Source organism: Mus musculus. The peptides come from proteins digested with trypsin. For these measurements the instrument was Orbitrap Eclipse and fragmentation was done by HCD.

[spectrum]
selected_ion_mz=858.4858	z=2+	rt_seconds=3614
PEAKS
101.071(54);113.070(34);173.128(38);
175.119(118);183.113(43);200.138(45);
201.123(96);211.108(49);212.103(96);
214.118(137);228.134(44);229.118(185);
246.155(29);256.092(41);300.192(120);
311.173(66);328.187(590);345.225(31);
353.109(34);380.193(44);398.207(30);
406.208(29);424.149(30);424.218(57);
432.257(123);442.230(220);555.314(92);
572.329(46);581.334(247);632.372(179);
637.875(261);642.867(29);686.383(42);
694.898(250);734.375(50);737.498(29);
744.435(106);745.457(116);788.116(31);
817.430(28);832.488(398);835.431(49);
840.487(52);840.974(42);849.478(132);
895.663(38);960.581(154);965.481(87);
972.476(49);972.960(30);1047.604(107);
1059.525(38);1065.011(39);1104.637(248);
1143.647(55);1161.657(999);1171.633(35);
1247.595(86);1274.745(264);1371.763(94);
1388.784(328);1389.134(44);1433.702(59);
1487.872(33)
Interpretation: (fo)-SLVNLGGSKSISISVAR
Match probability: 75%
Lower-ranked matches: S(fo)LVNLGGSKSISISVAR, probability 10%
Positional isomers that this scan does not fully resolve.
Protein: Keratin, type II cytoskeletal 1 (KRT1, P04264); Position in protein: 66-82; Observed mass: 1714.957 Da
Marked peaks, taking the likeliest candidate:
- 175.12: y1
- 246.16: y2
- 345.23: y3
- 432.26: y4
- 632.37: y6
- 745.46: y7
- 832.49: y8
- 960.58: y9
- 1104.64: y11
- 1161.66: y12
- 581.33: y12²⁺
- 1274.75: y13
- 637.88: y13²⁺
- 1388.78: y14
- 694.90: y14²⁺
- 744.44: y15²⁺
- 229.12: b2
- 328.19: b3
- 442.23: b4
- 555.31: b5
- 1171.63: b12
- 642.87: b13²⁺
- 686.38: b14²⁺
- 1143.65: y12-H2O
- 572.33: y12-H2O²⁺
- 211.11: b2-H2O
- 424.22: b4-H2O
- 201.12: a2
- 300.19: a3
- 849.48: prec-H2O²⁺
- 200.14: internal-NL-CO
- 214.12: internal-VN
- 228.13: internal-NL